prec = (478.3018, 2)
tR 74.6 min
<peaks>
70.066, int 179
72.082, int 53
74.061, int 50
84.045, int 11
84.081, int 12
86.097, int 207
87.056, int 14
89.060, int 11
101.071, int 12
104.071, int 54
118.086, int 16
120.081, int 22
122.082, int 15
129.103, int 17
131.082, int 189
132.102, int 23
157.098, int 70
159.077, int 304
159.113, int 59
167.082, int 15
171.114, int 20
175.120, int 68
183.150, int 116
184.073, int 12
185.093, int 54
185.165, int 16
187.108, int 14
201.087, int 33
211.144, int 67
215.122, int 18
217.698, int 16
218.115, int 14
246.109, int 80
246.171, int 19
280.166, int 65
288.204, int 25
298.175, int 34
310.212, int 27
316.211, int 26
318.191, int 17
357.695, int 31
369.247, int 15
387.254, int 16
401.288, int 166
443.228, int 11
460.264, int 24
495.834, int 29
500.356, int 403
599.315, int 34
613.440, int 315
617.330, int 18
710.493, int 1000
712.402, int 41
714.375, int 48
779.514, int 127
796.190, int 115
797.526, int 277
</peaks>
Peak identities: 70.066 (immonium P), 72.082 (immonium V), 86.097 (immonium L/I), 131.082 (a2), 157.098 (int(SP-CO)), 159.077 (b2), 167.082 (int(SP-H2O)), 175.120 (y1), 183.150 (int(PL-CO)), 185.093 (int(SP)), 211.144 (int(PL)), 218.115 (a3), 246.109 (b3), 280.166 (int(SPL-H2O)), 288.204 (y2), 298.175 (int(SPL)), 310.212 (int(PLV)), 401.288 (y3), 500.356 (y4), 613.440 (y5), 710.493 (y6), 779.514 (y7-H2O), 797.526 (y7)
Best match: SASPLVLLR, probability 0.99
Formula: C43H78N12O12
Calculated mass: 954.5862 Da
Precursor error: +3.0 ppm
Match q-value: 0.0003
Residues the ladder does not order: S1-A2

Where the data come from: Material from Homo sapiens was analysed. Sample conditions: extract: MHC class I immunoprecipitated peptides. No protease was used to prepare these peptides. Acquisition was done on orbitrap.